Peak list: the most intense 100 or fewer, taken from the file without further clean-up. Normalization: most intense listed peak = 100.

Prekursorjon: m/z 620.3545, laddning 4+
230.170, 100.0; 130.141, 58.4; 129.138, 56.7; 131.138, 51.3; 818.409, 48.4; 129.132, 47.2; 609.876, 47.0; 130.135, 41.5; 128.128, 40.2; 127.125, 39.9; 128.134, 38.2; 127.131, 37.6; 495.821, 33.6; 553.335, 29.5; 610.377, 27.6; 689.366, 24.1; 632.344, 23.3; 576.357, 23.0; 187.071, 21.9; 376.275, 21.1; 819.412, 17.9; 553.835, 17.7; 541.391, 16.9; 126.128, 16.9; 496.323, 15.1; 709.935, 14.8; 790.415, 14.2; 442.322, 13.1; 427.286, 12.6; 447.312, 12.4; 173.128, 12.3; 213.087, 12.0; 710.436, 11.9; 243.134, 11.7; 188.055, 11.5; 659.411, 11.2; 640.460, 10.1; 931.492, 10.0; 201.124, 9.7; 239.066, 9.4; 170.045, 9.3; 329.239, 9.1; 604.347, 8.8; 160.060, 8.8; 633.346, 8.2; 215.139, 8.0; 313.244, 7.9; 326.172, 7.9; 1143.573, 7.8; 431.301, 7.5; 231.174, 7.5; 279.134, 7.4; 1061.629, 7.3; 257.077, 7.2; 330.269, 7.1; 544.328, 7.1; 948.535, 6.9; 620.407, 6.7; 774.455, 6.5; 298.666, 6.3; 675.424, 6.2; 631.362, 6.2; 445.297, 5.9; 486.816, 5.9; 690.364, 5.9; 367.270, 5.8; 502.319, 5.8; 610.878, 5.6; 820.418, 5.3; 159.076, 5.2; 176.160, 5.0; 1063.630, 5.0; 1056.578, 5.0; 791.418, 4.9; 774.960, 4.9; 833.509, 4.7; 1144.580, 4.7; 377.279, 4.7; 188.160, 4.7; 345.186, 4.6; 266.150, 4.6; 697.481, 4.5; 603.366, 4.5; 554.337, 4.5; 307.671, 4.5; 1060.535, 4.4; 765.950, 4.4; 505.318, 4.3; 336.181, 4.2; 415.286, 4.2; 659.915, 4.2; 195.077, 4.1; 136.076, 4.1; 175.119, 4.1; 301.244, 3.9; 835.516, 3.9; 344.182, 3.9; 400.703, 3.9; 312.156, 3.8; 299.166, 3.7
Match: [TMT6plex]-SSK[Succinyl]GELETVLDEQK[TMT6plex]K[TMT6plex]
Match probability: 90%
Formula: C99[13C]12H187N22[15N]3O37
Calculated mass: 2477.3833 Da
Bonds covered: 12 of 14
Observed mass: 2477.389 Da
Residues the ladder does not order: S1-K3
Ion assignments:
reporter: 126.128
reporter: 127.125
reporter: 127.131
reporter: 128.128
reporter: 128.134
reporter: 129.132
reporter: 129.138
reporter: 130.135
reporter: 130.141
reporter: 131.138
cleaved tag: 230.170
cleaved tag M+1: 231.174
b3-18^2: 307.671
internal LET-18: 326.172
b4-18^2: 336.181
internal LET: 344.182
b4^2: 345.186
y2^2: 367.270
y1: 376.275
y1 M+1: 377.279
b5-18^2: 400.703
y3^2: 431.301
y4-18^2: 486.816
y4^2: 495.821
y4^2 M+1: 496.323
y5-18^2: 544.328
y5^2: 553.335
y5^2 M+1: 553.835
y5^2 M+2: 554.337
a3: 604.347
y6^2: 609.876
y6^2 M+1: 610.377
y6^2 M+2: 610.878
b3: 632.344
b3 M+1: 633.346
y7^2: 659.411
y7^2 M+1: 659.915
b4: 689.366
b4 M+1: 690.364
y8^2: 709.935
y8^2 M+1: 710.436
y9^2: 774.455
y9^2 M+1: 774.960
a5: 790.415
a5 M+1: 791.418
b5: 818.409
b5 M+1: 819.412
b5 M+2: 820.418
b6: 931.492
b7: 1060.535
b8-18: 1143.573
b8-18 M+1: 1144.580

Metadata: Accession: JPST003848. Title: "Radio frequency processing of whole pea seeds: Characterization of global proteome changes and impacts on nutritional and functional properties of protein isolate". Sampled organism(s): Lathyrus oleraceus subsp. oleraceus. Recorded for this sample: material: seed protein isolate. Peptides were generated by digestion with trypsin. Fragmentation was carried out by HCD, with Q Exactive as the instrument.